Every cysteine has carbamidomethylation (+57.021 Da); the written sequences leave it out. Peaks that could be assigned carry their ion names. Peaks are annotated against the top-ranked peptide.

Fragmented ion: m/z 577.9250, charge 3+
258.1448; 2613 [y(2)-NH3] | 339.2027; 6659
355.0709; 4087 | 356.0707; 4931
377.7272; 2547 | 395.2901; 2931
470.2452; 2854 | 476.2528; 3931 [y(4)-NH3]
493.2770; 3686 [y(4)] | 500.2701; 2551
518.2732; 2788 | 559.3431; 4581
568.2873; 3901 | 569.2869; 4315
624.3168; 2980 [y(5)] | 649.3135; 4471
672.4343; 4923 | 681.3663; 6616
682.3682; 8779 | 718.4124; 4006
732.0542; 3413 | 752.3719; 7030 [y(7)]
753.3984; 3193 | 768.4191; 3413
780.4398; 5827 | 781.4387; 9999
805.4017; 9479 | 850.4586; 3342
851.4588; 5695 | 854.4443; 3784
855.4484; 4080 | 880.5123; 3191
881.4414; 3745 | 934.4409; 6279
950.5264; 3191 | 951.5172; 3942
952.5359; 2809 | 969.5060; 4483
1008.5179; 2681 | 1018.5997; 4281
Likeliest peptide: TDMMVAAMEGAMAFQK
Estimated confidence: tentative
Close rivals: none found
Neutral mass: 1730.753 Da
Another precursor seems to contribute: AQRPDLVVMDVFLPK (3+), giving 568.2873 is b(5); 681.3663 is b(6); 718.4124 is y(6); 780.4398 is b(7)

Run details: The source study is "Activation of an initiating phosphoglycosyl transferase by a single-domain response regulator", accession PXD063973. The sample is from Myxococcus xanthus DK 1622. Conditions of this sample: strain: DK1622 background; material: cells. Digestion of the proteins employed trypsin. Peptides were fragmented with HCD and the spectra were recorded on Orbitrap Exploris 480.